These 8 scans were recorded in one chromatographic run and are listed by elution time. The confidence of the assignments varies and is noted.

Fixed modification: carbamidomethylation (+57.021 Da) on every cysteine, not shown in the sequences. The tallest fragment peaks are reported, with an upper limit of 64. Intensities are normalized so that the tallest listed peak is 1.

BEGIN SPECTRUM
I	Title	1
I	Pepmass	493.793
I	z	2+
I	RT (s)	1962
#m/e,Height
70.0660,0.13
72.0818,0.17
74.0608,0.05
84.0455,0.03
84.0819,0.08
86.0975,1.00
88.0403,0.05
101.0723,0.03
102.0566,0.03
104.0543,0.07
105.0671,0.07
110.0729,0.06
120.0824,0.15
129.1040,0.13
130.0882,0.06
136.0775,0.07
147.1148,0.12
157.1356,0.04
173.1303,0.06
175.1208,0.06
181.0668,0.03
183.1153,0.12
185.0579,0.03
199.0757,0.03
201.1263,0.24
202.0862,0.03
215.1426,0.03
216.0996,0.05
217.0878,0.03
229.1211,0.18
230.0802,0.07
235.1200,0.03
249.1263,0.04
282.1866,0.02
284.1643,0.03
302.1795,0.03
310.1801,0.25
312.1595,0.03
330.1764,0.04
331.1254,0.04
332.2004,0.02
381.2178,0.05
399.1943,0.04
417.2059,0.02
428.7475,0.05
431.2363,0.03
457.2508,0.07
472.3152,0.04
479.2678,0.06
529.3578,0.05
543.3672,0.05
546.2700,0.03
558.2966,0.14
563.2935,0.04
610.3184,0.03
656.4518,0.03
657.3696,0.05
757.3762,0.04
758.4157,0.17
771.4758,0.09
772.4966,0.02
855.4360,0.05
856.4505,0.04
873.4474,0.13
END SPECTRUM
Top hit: SQDLALIAR (70%); alternatively something else (30%)
Neutral mass: 985.571 Da
Explained peaks: 84.0455 -> imm Q-NH3, 86.0975 -> imm L/I, 88.0403 -> imm D, 101.0723 -> imm Q, 175.1208 -> y1, 199.0757 -> b2-NH3, 216.0996 -> b2, 331.1254 -> b3, 543.3672 -> y5, 610.3184 -> b6-H2O, 656.4518 -> y6, 771.4758 -> y7

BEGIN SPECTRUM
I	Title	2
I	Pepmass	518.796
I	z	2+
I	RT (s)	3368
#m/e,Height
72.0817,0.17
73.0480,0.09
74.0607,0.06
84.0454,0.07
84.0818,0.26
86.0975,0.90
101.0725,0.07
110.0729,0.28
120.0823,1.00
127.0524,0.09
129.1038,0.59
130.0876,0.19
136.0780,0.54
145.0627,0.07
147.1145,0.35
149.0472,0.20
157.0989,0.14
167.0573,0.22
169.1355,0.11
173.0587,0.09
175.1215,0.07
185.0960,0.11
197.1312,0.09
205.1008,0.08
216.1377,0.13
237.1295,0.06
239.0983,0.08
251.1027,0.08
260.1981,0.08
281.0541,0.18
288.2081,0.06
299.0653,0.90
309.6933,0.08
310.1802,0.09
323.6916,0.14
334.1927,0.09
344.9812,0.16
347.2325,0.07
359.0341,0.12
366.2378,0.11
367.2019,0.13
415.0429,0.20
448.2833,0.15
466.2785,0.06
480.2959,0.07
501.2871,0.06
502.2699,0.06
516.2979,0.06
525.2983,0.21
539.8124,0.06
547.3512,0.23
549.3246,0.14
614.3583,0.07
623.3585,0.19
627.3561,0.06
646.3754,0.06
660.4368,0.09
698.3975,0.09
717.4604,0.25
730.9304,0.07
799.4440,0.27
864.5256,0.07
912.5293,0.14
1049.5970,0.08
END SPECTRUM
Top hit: GDFGLVTSLK (99%)
Explained intensity: 41%; Bonds covered: 8 of 9; Protein match: Interferon-induced, double-stranded RNA-activated protein kinase (EIF2AK2, P19525); Organism: Homo sapiens; Neutral mass: 1035.577 Da; Peptide ends: one end was not made by the enzyme
Explained peaks: 72.0817 -> imm V, 74.0607 -> imm T, 84.0818 -> imm K-NH3, 86.0975 -> imm L/I, 120.0823 -> imm F, 129.1038 -> y1-H2O, 130.0876 -> y1-NH3, 145.0627 -> a2, 147.1145 -> y1, 173.0587 -> b2, 260.1981 -> y2, 347.2325 -> y3, 448.2833 -> y4, 547.3512 -> y5, 660.4368 -> y6, 717.4604 -> y7, 864.5256 -> y8

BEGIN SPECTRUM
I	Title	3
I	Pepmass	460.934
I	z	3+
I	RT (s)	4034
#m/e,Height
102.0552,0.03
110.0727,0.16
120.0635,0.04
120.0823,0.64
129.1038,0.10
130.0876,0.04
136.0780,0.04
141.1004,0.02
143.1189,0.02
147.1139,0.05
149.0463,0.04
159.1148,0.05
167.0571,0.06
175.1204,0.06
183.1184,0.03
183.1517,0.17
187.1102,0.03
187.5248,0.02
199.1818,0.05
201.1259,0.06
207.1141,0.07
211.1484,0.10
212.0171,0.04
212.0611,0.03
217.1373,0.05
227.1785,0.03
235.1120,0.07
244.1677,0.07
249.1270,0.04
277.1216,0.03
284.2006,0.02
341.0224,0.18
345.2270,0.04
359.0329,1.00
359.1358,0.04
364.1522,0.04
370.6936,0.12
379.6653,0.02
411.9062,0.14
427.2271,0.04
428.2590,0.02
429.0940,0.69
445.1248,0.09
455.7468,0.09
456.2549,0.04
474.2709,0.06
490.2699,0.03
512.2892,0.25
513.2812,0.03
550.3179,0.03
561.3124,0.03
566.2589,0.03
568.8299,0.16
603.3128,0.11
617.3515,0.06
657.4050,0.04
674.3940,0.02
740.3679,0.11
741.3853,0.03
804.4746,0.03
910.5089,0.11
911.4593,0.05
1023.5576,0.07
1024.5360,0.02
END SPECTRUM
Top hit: FPLLGLHEEGLR (99%)
Explained intensity: 37%; Bonds covered: 10 of 11; Protein match: Conserved oligomeric Golgi complex subunit 4 (COG4, Q9H9E3); Organism: Homo sapiens; Neutral mass: 1379.780 Da; Peptide ends: one end was not made by the enzyme
Explained peaks: 102.0552 -> imm E, 110.0727 -> imm H, 120.0823 -> imm F, 175.1204 -> y1, 217.1373 -> a2, 284.2006 -> int LLG, 345.2270 -> y3, 370.6936 -> y6(2+), 411.9062 -> y11(3+), 427.2271 -> y7(2+), 455.7468 -> y8(2+), 456.2549 -> y4-H2O, 474.2709 -> y4, 512.2892 -> y9(2+), 568.8299 -> y10(2+), 603.3128 -> y5, 617.3515 -> y11(2+), 740.3679 -> y6, 1023.5576 -> y9

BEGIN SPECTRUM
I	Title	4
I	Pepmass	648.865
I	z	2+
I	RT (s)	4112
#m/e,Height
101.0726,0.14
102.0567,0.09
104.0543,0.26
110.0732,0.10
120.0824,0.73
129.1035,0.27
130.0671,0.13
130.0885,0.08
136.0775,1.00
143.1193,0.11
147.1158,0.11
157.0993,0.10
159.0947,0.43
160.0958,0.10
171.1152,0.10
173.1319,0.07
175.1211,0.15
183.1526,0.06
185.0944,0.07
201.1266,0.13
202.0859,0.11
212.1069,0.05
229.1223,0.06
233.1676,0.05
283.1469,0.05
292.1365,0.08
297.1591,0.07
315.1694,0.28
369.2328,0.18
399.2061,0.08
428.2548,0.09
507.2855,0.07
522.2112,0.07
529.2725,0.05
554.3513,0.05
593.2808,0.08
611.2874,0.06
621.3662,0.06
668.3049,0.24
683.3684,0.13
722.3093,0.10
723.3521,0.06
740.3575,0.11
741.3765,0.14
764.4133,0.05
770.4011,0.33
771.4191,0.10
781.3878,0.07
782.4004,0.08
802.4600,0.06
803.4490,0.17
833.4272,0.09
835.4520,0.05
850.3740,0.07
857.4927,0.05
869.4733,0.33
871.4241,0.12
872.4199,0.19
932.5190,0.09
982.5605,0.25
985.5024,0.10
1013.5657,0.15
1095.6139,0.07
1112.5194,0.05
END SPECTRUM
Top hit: NSLLVSWQPPR (99%)
Explained intensity: 29%; Bonds covered: 7 of 10; Protein match: Fibronectin (FN1, P02751); Organism: Homo sapiens; Neutral mass: 1295.715 Da; Peptide ends: one end was not made by the enzyme
Explained peaks: 101.0726 -> imm Q, 159.0947 -> imm W, 160.0958 -> imm W isotope, 175.1211 -> y1, 202.0859 -> b2, 297.1591 -> b3-H2O, 315.1694 -> b3, 369.2328 -> y3, 428.2548 -> b4, 683.3684 -> y5, 770.4011 -> y6, 869.4733 -> y7, 982.5605 -> y8

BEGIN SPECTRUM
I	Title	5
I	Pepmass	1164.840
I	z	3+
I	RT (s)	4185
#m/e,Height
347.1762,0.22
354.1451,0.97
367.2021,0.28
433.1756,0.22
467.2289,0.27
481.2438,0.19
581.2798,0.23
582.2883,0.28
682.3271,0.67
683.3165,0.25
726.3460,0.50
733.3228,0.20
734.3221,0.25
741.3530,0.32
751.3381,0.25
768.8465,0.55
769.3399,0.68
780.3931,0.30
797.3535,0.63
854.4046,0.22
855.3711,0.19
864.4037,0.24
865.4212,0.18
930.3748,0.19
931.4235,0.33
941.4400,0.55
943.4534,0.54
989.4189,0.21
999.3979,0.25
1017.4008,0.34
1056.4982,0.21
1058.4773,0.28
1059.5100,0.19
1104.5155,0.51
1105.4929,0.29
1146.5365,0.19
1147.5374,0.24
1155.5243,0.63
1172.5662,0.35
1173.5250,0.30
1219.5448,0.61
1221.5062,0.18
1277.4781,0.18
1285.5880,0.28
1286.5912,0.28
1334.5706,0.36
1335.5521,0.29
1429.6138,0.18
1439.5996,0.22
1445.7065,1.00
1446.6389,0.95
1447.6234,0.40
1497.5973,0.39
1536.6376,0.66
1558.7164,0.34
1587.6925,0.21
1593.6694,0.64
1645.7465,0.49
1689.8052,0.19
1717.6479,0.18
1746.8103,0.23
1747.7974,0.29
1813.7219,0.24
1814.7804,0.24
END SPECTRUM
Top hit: YDN(deam)QWFHGCTSTGREDGHLWCATTQDYGK with an M+1 precursor (30%); alternatively GGFGGSRGGGGYGGSGDGYNGFGNDGGYGGGGPGYSGGSR (15%); alternatively YDNQ(deam)WFHGCTSTGREDGHLWCATTQDYGK with an M+1 precursor (10%); alternatively YDNQWFHGCTSTGREDGHLWCATTQ(deam)DYGK with an M+1 precursor (10%); alternatively something else (35%)
Neutral mass: 3491.498 Da (M+1 peak)
Explained peaks, assuming the first: 367.2021 -> y3, 768.8465 -> y13(2+), 865.4212 -> y8-H2O

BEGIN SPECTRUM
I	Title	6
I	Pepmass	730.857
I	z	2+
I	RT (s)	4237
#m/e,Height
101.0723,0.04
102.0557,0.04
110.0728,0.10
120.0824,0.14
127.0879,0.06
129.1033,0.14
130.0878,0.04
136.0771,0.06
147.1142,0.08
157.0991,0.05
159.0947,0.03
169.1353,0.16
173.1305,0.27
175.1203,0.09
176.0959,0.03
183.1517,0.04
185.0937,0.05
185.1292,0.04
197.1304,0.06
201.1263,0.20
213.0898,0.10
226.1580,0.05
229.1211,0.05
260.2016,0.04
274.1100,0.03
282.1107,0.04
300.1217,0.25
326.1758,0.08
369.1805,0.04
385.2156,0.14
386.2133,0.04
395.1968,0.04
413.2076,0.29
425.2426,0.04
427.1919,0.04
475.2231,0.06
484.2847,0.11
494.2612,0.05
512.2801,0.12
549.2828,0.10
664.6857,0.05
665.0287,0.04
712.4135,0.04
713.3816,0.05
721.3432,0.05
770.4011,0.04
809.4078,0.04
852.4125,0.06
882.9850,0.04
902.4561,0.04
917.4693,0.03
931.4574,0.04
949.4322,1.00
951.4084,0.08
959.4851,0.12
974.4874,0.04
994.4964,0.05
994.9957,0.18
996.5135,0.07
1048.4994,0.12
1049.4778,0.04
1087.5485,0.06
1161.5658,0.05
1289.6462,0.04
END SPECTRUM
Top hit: SPDLVPMGDWTSR (99%)
Explained intensity: 43%; Bonds covered: 6 of 12; Protein match: AP-2 complex subunit alpha-2 (AP2A2, O94973); Organism: Homo sapiens; Neutral mass: 1459.699 Da; Peptide ends: one end was not made by the enzyme
Explained peaks: 157.0991 -> a2, 159.0947 -> imm W, 175.1203 -> y1, 185.0937 -> b2, 282.1107 -> b3-H2O, 300.1217 -> b3, 326.1758 -> int PDL, 395.1968 -> b4-H2O, 413.2076 -> b4, 425.2426 -> int PDLV, 475.2231 -> y8(2+), 484.2847 -> a5, 494.2612 -> b5-H2O, 512.2801 -> b5, 549.2828 -> y4, 949.4322 -> y8, 1048.4994 -> y9

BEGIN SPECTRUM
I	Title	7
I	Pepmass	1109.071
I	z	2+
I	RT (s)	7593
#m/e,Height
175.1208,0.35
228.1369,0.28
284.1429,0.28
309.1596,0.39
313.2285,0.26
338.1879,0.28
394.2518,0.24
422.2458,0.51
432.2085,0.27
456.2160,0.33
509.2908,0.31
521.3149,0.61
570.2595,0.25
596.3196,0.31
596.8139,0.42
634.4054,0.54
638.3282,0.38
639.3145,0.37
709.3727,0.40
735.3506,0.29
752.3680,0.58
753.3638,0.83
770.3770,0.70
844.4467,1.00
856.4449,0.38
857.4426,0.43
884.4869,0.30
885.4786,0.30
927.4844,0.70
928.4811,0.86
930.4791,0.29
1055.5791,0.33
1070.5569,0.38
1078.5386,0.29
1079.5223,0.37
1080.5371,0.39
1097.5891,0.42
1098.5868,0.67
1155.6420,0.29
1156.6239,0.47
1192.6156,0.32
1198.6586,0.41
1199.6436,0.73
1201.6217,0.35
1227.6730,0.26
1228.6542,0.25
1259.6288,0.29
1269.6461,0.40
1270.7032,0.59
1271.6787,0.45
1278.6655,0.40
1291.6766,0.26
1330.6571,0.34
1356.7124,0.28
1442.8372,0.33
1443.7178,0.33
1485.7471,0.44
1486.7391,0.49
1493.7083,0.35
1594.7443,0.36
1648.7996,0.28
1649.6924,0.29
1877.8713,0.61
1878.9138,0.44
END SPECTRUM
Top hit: KRATDWEATNEAIEEQVAR (25%); alternatively LGGIPWTYAEDAVPTLTPCR (15%); alternatively something else (60%)
More than one peptide fits the precursor and some of the fragments.
Neutral mass: 2216.127 Da
Explained peaks, assuming the first: 175.1208 -> y1, 735.3506 -> b13-NH3(2+), 844.4467 -> y7, 1259.6288 -> y11, 1330.6571 -> y12, 1486.7391 -> b13

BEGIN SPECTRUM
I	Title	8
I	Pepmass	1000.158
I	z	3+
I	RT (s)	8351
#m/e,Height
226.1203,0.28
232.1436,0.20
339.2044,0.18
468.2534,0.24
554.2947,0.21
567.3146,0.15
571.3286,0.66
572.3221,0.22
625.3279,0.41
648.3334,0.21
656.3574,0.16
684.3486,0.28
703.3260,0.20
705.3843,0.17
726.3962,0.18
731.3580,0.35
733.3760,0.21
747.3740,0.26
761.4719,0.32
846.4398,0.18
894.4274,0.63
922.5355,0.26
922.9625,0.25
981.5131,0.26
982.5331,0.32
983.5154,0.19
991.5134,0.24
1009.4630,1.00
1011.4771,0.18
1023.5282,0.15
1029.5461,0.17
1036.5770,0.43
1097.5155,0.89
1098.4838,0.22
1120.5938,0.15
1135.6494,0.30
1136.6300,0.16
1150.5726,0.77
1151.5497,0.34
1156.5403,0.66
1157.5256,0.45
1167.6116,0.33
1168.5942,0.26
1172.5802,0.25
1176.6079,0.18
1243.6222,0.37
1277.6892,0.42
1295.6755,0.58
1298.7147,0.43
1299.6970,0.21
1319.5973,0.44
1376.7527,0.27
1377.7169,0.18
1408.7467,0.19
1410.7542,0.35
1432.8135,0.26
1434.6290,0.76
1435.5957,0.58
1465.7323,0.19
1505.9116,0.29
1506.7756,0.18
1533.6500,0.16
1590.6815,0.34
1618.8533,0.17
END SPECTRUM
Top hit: ASGLFAHPSLWQLGVDYFDYCPELGR (90%)
Explained intensity: 35%; Bonds covered: 12 of 25; Protein match: Nuclear pore complex protein Nup85 (NUP85, Q9BW27); Organism: Homo sapiens; Neutral mass: 2997.452 Da; Peptide ends: one end was not made by the enzyme
Explained peaks: 232.1436 -> y2, 554.2947 -> y5-NH3, 571.3286 -> y5, 648.3334 -> b12(2+), 656.3574 -> a7, 684.3486 -> b7, 731.3580 -> y6, 733.3760 -> b14(2+), 894.4274 -> y7, 981.5131 -> b10, 1009.4630 -> y16(2+), 1167.6116 -> b11, 1295.6755 -> b12, 1319.5973 -> y10, 1408.7467 -> b13, 1434.6290 -> y11, 1465.7323 -> b14, 1533.6500 -> y12, 1590.6815 -> y13

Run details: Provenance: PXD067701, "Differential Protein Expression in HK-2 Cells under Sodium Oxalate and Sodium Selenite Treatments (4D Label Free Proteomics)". Species sampled: Homo sapiens. Sample conditions: strain: HK-2; material: cells; treatment: sodium oxalate. The digest was prepared with trypsin. Measured on Q Exactive (HCD).